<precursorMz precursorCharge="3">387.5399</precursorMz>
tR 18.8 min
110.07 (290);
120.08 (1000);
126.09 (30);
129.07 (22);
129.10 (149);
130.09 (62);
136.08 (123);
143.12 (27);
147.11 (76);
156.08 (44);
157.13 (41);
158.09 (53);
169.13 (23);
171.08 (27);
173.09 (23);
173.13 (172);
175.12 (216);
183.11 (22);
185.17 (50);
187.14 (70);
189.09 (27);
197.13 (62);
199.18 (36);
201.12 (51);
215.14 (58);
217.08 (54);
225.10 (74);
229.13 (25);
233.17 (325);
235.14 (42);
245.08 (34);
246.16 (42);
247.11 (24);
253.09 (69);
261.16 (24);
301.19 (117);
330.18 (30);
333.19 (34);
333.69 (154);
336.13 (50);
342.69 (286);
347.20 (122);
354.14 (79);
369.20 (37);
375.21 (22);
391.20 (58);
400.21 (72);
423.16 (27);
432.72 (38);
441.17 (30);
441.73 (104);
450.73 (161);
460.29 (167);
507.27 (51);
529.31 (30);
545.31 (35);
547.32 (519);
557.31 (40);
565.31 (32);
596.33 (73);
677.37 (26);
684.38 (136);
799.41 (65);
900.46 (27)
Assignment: FITDHSITAR (confidence 99%)
Mods: none
Molecular formula: C51H81N15O16
Error: -0.6 ppm
Matched intensity: 79%
Bond coverage: 9 of 9
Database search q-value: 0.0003
Precursor neutral mass: 1159.598 Da
Order taken from the database: none
Assigned peaks: 175.12 is y1; 246.16 is y2; 347.20 is y3; 460.29 is y4; 547.32 is y5; 684.38 is y6; 342.69 is y6^2; 799.41 is y7; 400.21 is y7^2; 900.46 is y8; 450.73 is y8^2; 507.27 is y9^2; 261.16 is b2; 158.09 is y1-17; 229.13 is y2-17; 330.18 is y3-17; 529.31 is y5-18; 333.69 is y6-18^2; 391.20 is y7-18^2; 441.73 is y8-18^2; 233.17 is a2; 173.09 is int. TA; 173.13 is int. SI-28; 183.11 is int. SI-18; 187.14 is int. IT-28; 189.09 is int. TD-28; 197.13 is int. IT-18; 201.12 is int. SI; 215.14 is int. IT; 217.08 is int. TD; 225.10 is int. HS; 253.09 is int. DH; 336.13 is int. TDH-18; 354.14 is int. TDH; 441.17 is int. TDHS; 110.07 is imm. H; 120.08 is imm. F

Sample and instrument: Recorded for this sample: organism: mouse gut microbiome with Escherichia coli spike-in; material: feces peptides spiked with E. coli peptides; treatment: 13C-labeled E. coli peptide spike-in; dose: 2 atom% 13C. The protease used was trypsin. Fragmentation: HCD; instrument: Orbitrap Fusion.